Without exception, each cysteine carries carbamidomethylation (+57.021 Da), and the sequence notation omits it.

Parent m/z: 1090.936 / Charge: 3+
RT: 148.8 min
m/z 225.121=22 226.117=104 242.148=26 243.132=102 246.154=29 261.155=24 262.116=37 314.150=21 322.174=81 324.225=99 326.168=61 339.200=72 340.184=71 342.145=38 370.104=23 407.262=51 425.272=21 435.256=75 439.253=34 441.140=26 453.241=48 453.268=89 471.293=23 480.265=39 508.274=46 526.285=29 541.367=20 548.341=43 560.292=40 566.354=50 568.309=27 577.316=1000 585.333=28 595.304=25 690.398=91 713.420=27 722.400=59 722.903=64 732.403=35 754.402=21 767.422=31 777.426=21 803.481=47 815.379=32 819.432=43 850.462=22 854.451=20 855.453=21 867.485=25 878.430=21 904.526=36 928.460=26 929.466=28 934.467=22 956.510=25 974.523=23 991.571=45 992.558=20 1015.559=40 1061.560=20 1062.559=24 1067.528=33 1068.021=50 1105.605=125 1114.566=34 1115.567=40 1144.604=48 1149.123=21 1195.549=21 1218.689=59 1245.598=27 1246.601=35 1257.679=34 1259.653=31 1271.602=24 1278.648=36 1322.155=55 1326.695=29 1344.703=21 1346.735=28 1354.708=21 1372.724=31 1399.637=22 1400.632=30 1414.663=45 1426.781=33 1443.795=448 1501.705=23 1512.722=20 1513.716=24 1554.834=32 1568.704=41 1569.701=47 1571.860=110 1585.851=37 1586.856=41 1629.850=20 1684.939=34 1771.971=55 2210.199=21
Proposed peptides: {"ELPLLFNFSPVELSIQPQLNSTLIPPHAR": 0.99}
Modifications: none
Calculated mass: 3269.7812 Da
Bonds covered: 22 of 28
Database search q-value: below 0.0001
Protein: [tau protein] kinase (GSK3A, A0A671W930)
Location: 356-384
Organism: Sparus aurata
Precursor neutral mass: 3269.786 Da
Order taken from the database: E1-L2, N7-F8, P10-V11, E12-L13, P26-H27, A28-R29
Interpreted peaks:
225.121: b2-H2O
226.117: int. QP
242.148: int. IQ
243.132: b2
246.154: y2
261.155: int. LF
262.116: int. FN
322.174: b3-H2O
324.225: int. LPL
326.168: int. PVE
339.200: int. IQP
340.184: b3
425.272: a4
435.256: b4-H2O
439.253: int. PVEL
453.241: int. PQLN
453.268: b4
471.293: int. PLLF
480.265: y4
526.285: int. PVELS
548.341: b5-H2O
560.292: y5-NH3
566.354: b5
577.316: y5
585.333: int. PLLFN
690.398: y6
713.420: b6
722.400: y13++
722.903: y13++ iso1
732.403: int. PLLFNF
777.426: y14-H2O++
803.481: y7
904.526: y8
956.510: b8-H2O
974.523: b8
991.571: y9
1061.560: b9
1062.559: b9 iso1
1105.605: y10
1149.123: y21++
1218.689: y11
1257.679: b11
1344.703: y24-NH3++
1346.735: y12
1426.781: y13-NH3
1443.795: y13
1554.834: y14-NH3
1571.860: y14
1684.939: y15
1771.971: y16
2210.199: y20

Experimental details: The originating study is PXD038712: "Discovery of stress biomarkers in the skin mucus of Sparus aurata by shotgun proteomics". Origin (species): Sparus aurata. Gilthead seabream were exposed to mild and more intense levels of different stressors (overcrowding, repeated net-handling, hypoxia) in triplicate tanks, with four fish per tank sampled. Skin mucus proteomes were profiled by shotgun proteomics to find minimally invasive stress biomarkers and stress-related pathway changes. Sample conditions: material: skin mucus; treatment: hypoxia. Protein cleavage by trypsin. Analysis was carried out on Q Exactive.